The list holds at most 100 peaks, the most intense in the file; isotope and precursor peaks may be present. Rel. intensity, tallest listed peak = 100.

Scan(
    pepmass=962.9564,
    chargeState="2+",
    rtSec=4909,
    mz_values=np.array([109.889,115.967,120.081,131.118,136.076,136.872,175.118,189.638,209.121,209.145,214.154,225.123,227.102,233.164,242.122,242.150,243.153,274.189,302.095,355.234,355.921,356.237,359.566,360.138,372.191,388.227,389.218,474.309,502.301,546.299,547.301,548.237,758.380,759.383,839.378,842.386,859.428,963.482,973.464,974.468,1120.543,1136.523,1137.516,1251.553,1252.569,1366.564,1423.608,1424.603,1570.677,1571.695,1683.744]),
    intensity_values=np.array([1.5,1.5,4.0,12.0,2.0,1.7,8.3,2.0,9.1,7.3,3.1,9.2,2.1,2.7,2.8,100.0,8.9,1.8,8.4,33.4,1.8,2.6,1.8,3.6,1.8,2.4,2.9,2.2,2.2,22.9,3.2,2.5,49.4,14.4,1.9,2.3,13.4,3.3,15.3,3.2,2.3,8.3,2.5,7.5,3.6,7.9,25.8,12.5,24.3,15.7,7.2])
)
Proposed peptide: LQIFGDDYNTPDGTNVR - confident
Mods: none; Order not fixed by the main ion series: L1-Q2, P11-D12, G13-T14
Assignments:
175.118 y1+
274.189 y2+
388.227 y3+
546.299 y5+
758.380 y7+
859.428 y8+
973.464 y9+
1136.523 y10+
1251.553 y11+
1366.564 y12+
1423.608 y13+
1570.677 y14+
1683.744 y15+
842.386 y15++
242.150 b2+
355.234 b3+
502.301 b4+
225.123 b2-NH3+
214.154 a2+
474.309 a4+
389.218 int(QIF)
120.081 immonium F
136.076 immonium Y
243.153 b2+ M+1
356.237 b3+ M+1
547.301 y5+ M+1
759.383 y7+ M+1
974.468 y9+ M+1
1424.603 y13+ M+1

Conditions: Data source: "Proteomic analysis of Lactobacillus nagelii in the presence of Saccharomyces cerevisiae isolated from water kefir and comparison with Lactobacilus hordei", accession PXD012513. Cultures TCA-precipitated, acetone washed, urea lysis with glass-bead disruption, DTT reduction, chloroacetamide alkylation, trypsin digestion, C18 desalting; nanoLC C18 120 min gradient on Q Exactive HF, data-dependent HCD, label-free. The sample: organism: Liquorilactobacillus hordei; strain: TMW 1.1822; material: whole culture cells; treatment: none (single culture); time: 10 hour; medium: water kefir medium. Digestion enzyme: trypsin. Run on Q Exactive HF, fragmented with HCD.